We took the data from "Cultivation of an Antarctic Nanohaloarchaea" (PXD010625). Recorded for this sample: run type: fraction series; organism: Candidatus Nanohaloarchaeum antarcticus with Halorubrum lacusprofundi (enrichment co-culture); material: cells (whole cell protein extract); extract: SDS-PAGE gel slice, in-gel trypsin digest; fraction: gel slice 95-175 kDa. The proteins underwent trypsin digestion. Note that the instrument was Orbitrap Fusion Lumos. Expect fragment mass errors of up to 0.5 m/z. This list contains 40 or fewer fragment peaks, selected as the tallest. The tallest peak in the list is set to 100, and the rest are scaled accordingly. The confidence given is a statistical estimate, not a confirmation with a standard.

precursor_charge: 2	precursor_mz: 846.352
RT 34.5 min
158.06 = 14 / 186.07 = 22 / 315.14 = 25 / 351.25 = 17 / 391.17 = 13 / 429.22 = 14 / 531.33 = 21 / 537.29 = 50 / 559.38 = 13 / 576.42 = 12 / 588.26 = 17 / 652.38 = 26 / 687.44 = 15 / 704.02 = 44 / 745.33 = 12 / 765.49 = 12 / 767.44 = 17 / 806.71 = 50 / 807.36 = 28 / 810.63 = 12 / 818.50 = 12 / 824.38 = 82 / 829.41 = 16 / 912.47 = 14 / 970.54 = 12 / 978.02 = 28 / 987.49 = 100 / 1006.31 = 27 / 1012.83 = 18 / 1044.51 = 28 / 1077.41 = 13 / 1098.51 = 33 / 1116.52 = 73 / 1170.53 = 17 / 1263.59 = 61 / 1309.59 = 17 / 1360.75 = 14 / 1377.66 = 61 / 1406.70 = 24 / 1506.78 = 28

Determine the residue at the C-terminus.
Lysine, symbol K.

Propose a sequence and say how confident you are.
- NAENFEYGDDWGFK, 0.99

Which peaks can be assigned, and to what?
351.25 is y3+, 537.29 is y4+, 652.38 is y5+, 767.44 is y6+, 824.38 is y7+, 987.49 is y8+, 1116.52 is y9+, 1263.59 is y10+, 1377.66 is y11+, 1506.78 is y12+, 186.07 is b2+, 315.14 is b3+, 429.22 is b4+, 576.42 is b5+, 807.36 is y7-NH3+, 970.54 is y8-NH3+, 1098.51 is y9-H2O+, 687.44 is b6-H2O+, 158.06 is a2+

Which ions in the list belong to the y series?
y3, y4, y5, y6, y7, y8, y9, y10, y11 and y12.

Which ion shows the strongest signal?
m/z: 987.49 | Ion: y8+ | Description: the last 8 residues (YGDDWGFK), charge 1+

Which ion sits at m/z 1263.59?
m/z 1263.59 is identified as y10+, representing the last 10 residues (FEYGDDWGFK), charge 1+.

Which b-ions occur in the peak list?
b2, b3, b4 and b5.